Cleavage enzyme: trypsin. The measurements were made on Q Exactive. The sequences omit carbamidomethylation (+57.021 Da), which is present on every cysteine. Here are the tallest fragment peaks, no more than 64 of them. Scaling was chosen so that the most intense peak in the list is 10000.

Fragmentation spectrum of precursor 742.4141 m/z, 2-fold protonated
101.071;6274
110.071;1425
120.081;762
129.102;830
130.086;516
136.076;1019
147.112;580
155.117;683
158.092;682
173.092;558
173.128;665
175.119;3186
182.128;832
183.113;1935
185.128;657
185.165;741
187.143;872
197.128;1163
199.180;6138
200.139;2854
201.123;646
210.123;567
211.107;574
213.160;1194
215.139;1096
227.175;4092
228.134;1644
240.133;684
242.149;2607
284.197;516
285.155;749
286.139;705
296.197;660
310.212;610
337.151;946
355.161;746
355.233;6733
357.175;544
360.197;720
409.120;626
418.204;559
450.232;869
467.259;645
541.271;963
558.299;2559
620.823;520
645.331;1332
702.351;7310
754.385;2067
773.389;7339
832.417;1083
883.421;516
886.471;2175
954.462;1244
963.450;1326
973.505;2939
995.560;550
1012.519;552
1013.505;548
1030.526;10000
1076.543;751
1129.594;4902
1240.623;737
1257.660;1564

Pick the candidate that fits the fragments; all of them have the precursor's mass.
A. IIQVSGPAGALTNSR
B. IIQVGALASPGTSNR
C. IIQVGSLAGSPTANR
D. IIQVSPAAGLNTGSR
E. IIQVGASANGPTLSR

C; IIQVGSLAGSPTANR.

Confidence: 99%
Labelled peaks:
mz,ion
101.07,Imm-Q
158.09,y1-NH3
173.09,int(TA)
173.13,int(SL-CO)
175.12,y1
183.11,int(SL-H2O)
185.13,int(LA)
199.18,a2
200.14,int(QV-CO)
201.12,int(SL)
227.18,b2
228.13,int(QV)
242.15,int(IQ)
285.16,int(QVG)
286.14,int(SPT)
355.23,b3
357.18,int(SPTA)
360.20,y3
541.27,y5-NH3
558.30,y5
645.33,y6
702.35,y7
773.39,y8
886.47,y9
973.51,y10
1012.52,y11-H2O
1013.51,y11-NH3
1030.53,y11
1129.59,y12
1240.62,y13-NH3
1257.66,y13